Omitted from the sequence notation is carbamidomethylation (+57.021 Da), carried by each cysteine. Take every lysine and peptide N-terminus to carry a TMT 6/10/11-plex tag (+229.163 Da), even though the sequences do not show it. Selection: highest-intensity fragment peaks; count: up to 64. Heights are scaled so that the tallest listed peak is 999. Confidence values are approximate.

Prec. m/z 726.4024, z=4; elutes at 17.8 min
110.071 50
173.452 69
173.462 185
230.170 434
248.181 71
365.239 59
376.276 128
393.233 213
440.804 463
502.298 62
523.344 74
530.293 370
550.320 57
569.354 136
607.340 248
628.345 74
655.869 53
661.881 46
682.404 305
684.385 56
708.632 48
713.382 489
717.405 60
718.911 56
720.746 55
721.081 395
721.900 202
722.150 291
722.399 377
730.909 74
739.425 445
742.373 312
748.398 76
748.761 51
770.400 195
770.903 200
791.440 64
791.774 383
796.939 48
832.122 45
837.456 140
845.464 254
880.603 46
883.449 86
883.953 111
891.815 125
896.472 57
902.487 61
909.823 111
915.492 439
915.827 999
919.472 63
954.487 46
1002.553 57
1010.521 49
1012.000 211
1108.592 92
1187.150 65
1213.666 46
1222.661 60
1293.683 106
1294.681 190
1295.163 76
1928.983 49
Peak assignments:
376.28	y1 +K
523.34	y2 +F
880.60	y3 +K
440.80	y3²⁺
569.35	y6²⁺ +AAD
682.40	y8²⁺ +PE
739.43	y9²⁺ +N
796.94	y10²⁺ +D
845.46	y11²⁺ +P
902.49	y12²⁺ +N
721.08	y13³⁺ +K
1187.15	y15²⁺ +PD
791.77	y15³⁺
837.46	y16³⁺ +H
628.35	y16⁴⁺
393.23	b1 +Y
530.29	b2 +H
742.37	b4 +PD
550.32	b5²⁺ +K
1213.67	b6 +N
607.34	b6²⁺
655.87	b7²⁺ +P
713.38	b8²⁺ +D
770.40	b9²⁺ +N
883.45	b11²⁺ +PE
954.49	b13²⁺ +AA
1012.00	b14²⁺ +D
730.91	y9-NH3²⁺
365.24	a1
502.30	a2
721.90	prec-H2O⁴⁺
722.15	prec-NH3⁴⁺
684.39	int. PDKN
896.47	int. PDKNPD
110.07	H immonium
230.17	whole tag
722.40	prec-NH3⁴⁺ M+1
770.90	b9²⁺ M+1
883.95	b11²⁺ M+1
Leading candidate: YHPDKNPDNPEAADKFK (secure, 99%)
Modified residues: only the fixed ones | Precursor error: +0.3 ppm | Explained intensity: 69% | Source protein: DnaJ homolog subfamily C member 5 (DNAJC5, Q9H3Z4) | Residues: 42-58 | Species: Homo sapiens | Order not fixed by the main ion series: P3-D4, P10-E11

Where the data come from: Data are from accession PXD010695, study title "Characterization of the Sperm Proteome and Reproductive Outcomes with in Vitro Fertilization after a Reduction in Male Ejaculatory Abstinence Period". The sample was obtained from Homo sapiens. Recorded for this sample: material: sperm from semen; clinical group: normal. Proteins were cut into peptides with trypsin. Precursors were fragmented using HCD; instrument: Orbitrap Fusion.